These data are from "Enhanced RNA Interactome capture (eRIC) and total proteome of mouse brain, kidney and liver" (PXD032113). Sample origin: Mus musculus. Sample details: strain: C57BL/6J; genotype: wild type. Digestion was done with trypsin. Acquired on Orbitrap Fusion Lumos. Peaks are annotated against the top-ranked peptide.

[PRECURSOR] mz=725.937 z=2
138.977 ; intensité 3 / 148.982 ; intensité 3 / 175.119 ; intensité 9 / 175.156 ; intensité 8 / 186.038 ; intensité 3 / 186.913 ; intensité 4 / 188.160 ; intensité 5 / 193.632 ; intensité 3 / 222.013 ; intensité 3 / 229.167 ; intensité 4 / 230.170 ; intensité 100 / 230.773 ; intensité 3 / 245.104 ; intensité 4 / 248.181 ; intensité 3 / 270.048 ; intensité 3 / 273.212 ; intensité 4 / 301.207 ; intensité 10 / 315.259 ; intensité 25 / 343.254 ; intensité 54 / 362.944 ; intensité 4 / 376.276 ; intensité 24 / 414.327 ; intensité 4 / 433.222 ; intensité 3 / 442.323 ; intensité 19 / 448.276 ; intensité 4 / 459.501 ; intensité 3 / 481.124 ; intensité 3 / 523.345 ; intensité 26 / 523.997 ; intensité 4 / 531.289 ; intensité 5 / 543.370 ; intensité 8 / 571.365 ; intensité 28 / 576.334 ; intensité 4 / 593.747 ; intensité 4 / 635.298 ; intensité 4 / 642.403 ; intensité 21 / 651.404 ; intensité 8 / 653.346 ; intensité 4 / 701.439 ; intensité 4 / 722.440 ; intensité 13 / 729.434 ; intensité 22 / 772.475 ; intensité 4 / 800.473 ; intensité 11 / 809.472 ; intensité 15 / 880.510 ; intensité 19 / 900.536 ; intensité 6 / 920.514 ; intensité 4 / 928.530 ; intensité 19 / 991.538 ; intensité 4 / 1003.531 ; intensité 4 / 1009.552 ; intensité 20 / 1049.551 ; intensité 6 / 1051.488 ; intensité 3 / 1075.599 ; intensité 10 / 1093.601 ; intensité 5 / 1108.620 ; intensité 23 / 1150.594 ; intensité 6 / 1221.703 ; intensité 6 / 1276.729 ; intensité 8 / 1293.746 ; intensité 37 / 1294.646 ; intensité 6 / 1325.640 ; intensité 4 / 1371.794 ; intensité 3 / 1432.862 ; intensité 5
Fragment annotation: 230.170 cleaved tag | 315.259 a1 | 343.254 b1 | 376.276 y1 | 414.327 a2 | 442.323 b2 | 523.345 y2 | 543.370 a3 | 571.365 b3 | 642.403 b4 | 651.404 y3 | 701.439 a5 | 722.440 y4 | 729.434 b5 | 772.475 a6 | 800.473 b6 | 809.472 y5 | 880.510 y6 | 900.536 a7 | 928.530 b7 | 991.538 y7-H2O | 1009.552 y7 | 1075.599 b8 | 1108.620 y8
Putative peptide: (tmt)-LVEASAQFK(tmt) (very high)
PTMs: a TMT 6/10/11-plex tag on the N-terminus and a TMT 6/10/11-plex tag on K9
Formula: C61[13C]8H113N13[15N]2O18
Calculated mass: 1449.8597 Da
Cleavages seen: 8 of 8
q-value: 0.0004
Protein's organism: Mus musculus
Neutral mass: 1449.859 Da
Order not fixed by the main ion series: none